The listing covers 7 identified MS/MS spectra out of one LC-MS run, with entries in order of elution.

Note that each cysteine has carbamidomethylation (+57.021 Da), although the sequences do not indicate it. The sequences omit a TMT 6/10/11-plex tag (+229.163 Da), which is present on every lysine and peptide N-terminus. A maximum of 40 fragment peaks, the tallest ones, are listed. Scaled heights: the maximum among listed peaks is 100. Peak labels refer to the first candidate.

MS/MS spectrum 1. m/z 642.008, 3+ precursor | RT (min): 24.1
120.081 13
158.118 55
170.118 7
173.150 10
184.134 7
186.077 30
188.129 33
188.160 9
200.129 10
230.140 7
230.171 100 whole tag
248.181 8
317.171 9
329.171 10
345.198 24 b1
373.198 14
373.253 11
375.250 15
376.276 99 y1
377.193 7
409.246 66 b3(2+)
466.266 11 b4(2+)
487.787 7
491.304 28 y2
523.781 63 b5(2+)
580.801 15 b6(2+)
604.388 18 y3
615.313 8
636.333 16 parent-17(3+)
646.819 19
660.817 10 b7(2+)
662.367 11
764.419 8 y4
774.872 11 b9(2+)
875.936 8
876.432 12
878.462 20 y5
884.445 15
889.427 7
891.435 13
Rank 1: DKDNDNCLDK
Certainty: 0.99
Modified residues: only the fixed ones | Protein: Angiopoietin-related protein 7 (Angptl7, Q8R1Q3) | Measured neutral mass: 1923.002 Da

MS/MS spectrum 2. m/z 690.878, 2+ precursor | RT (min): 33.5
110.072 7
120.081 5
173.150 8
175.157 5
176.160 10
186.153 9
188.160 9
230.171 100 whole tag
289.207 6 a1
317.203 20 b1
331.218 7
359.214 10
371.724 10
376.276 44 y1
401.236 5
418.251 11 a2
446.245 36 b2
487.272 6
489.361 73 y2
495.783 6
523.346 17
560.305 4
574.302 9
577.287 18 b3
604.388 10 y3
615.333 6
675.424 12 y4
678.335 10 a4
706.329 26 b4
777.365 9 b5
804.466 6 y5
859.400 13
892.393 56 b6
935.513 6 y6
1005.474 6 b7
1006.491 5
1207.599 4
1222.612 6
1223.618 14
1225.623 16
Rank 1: SEMEADIK
Certainty: 0.99
Modified residues: only the fixed ones | Protein: Protein PALS2 (Pals2, Q9JLB0) | Measured neutral mass: 1379.741 Da

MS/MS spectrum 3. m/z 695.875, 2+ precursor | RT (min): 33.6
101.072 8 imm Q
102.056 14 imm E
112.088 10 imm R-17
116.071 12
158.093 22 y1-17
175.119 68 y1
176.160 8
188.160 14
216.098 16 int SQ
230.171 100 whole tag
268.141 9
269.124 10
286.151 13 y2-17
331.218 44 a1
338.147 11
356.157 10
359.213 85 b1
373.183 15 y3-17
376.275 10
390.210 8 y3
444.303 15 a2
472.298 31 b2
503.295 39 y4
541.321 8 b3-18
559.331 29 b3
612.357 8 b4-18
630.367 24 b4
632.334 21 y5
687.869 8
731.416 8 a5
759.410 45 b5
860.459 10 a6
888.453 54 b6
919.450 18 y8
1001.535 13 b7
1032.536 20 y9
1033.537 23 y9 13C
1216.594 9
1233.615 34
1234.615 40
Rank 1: ELSAEELSQR
Certainty: 0.99
Modified residues: only the fixed ones | Protein: Eukaryotic translation initiation factor 4 gamma 3 (Eif4g3, Q80XI3) | Measured neutral mass: 1389.735 Da

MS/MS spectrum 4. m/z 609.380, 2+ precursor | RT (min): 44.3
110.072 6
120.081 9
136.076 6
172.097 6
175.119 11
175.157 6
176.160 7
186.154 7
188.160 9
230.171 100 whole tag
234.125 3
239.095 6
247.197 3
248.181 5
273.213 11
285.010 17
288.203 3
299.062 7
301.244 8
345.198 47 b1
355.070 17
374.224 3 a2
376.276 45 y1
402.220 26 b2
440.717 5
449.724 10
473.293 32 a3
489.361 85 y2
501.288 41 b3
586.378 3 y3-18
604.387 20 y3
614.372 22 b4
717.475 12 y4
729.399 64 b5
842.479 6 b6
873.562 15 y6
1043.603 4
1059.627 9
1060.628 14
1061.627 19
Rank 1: DGVLDLK
Certainty: 0.99
Modified residues: only the fixed ones | Measured neutral mass: 1216.745 Da

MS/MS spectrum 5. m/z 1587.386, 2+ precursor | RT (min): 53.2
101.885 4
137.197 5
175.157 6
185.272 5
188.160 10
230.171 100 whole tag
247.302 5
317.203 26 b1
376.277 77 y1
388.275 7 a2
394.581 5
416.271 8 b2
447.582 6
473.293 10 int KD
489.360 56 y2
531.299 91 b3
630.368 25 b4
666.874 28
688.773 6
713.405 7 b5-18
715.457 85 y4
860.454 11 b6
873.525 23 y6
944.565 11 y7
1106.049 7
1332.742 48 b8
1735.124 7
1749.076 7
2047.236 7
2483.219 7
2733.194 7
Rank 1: SVDVTEKDPVTLECVVAGTPELK
Certainty: 0.99
Modified residues: only the fixed ones | Protein: Titin (Ttn, A2ASS6) | Measured neutral mass: 3172.757 Da

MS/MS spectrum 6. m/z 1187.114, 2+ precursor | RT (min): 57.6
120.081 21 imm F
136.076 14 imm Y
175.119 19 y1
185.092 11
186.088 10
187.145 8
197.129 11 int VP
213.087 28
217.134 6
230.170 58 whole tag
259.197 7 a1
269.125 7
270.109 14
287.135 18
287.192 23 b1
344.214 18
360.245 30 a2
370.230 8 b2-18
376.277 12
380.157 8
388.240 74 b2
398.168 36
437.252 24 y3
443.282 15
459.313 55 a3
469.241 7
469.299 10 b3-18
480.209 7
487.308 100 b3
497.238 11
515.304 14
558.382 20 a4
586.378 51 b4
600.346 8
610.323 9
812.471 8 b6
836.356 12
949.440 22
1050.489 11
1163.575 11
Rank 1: GTVVPEPFSTESFTLDVYR
Certainty: 0.90
Modified residues: only the fixed ones | Protein: UDP-N-acetylglucosamine transferase subunit ALG13 (Glt28d2, Q8BML3) | Measured neutral mass: 2372.213 Da

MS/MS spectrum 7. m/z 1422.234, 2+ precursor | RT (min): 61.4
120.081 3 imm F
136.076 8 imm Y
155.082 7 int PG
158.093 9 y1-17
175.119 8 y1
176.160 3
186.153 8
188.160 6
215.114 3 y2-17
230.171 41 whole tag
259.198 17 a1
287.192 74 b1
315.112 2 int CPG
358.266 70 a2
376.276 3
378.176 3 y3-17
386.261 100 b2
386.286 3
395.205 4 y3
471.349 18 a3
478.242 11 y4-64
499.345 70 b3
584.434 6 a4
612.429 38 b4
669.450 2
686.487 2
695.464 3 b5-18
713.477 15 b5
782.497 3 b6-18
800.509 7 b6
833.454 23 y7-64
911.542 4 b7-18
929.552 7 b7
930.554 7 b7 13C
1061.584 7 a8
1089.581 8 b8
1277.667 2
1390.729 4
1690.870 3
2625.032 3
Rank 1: GVILTSECPGIFSAGLDLLEM[Oxidation]YGR
Certainty: 0.90
Modified residues: oxidation on M21 | Protein: Enoyl-CoA delta isomerase 1, mitochondrial (Eci1, P42125) | Measured neutral mass: 2842.453 Da

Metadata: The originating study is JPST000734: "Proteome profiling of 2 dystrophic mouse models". Organism: Mus musculus. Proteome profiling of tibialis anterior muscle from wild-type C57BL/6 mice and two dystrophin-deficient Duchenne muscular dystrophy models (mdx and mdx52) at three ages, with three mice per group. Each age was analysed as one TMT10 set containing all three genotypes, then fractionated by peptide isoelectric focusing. Recorded for this sample: strain: C57BL/6 background; material: tibialis anterior muscle; health: mixed: healthy and Duchenne muscular dystrophy models; time: 80 weeks of age; multiplexed genotypes: wild type, mdx, mdx52 (3 mice each); fraction: IEF fraction 27. Digestion enzyme: trypsin. Acquisition: HCD on Q Exactive.